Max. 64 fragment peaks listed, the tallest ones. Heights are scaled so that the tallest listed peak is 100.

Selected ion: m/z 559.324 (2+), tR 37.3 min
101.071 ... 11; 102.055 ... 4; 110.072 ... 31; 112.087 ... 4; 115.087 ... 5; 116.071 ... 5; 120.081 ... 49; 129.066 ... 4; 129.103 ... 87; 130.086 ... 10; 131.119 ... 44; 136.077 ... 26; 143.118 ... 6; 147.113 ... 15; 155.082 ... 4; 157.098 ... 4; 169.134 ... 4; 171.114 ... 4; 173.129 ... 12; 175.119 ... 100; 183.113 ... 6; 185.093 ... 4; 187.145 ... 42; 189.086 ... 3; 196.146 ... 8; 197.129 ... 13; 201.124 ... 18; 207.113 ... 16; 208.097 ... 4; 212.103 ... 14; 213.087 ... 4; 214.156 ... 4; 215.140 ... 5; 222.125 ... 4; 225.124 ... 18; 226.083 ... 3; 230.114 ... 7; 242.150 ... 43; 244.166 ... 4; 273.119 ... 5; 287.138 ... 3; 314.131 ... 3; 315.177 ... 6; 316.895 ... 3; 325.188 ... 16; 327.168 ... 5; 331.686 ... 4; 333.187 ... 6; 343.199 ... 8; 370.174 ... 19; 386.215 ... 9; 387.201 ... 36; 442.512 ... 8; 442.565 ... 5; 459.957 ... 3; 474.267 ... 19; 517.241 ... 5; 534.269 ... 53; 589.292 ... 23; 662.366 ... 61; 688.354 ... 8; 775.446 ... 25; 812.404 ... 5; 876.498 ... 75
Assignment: LQTIKFPDR, probability 99%
Formula: C51H84N14O14; Calculated monoisotopic mass: 1116.6291 Da; Order not fixed by the main ion series: L1-Q2, P7-D8
Peak assignments:
101.071 ... 11 <Imm-Q>; 102.055 ... 4 <none>; 110.072 ... 31 <none>; 112.087 ... 4 <Imm-R-NH3>; 115.087 ... 5 <none>; 116.071 ... 5 <none>; 120.081 ... 49 <Imm-F>; 129.066 ... 4 <none>; 129.103 ... 87 <none>; 130.086 ... 10 <none>; 131.119 ... 44 <none>; 136.077 ... 26 <none>; 143.118 ... 6 <none>; 147.113 ... 15 <none>; 155.082 ... 4 <none>; 157.098 ... 4 <none>; 169.134 ... 4 <none>; 171.114 ... 4 <none>; 173.129 ... 12 <none>; 175.119 ... 100 <y1+>; 183.113 ... 6 <none>; 185.093 ... 4 <internal PD-CO>; 187.145 ... 42 <internal TI-CO>; 189.086 ... 3 <none>; 196.146 ... 8 <none>; 197.129 ... 13 <internal TI-H2O>; 201.124 ... 18 <none>; 207.113 ... 16 <none>; 208.097 ... 4 <none>; 212.103 ... 14 <internal QT-H2O>; 213.087 ... 4 <internal PD>; 214.156 ... 4 <a2+>; 215.140 ... 5 <internal TI>; 222.125 ... 4 <none>; 225.124 ... 18 <b2-NH3+>; 226.083 ... 3 <none>; 230.114 ... 7 <internal QT>; 242.150 ... 43 <b2+>; 244.166 ... 4 <none>; 273.119 ... 5 <y2-NH3+>; 287.138 ... 3 <none>; 314.131 ... 3 <none>; 315.177 ... 6 <none>; 316.895 ... 3 <none>; 325.188 ... 16 <b3-H2O+>; 327.168 ... 5 <none>; 331.686 ... 4 <y5++>; 333.187 ... 6 <none>; 343.199 ... 8 <b3+>; 370.174 ... 19 <y3-NH3+>; 386.215 ... 9 <none>; 387.201 ... 36 <y3+>; 442.512 ... 8 <none>; 442.565 ... 5 <none>; 459.957 ... 3 <none>; 474.267 ... 19 <none>; 517.241 ... 5 <y4-NH3+>; 534.269 ... 53 <y4+>; 589.292 ... 23 <none>; 662.366 ... 61 <y5+>; 688.354 ... 8 <none>; 775.446 ... 25 <y6+>; 812.404 ... 5 <none>; 876.498 ... 75 <y7+>

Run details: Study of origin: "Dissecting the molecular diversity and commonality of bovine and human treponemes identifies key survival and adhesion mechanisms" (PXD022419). Recorded for this sample: material: cell pellet. Protease: trypsin. Mass spectrometer: Q Exactive.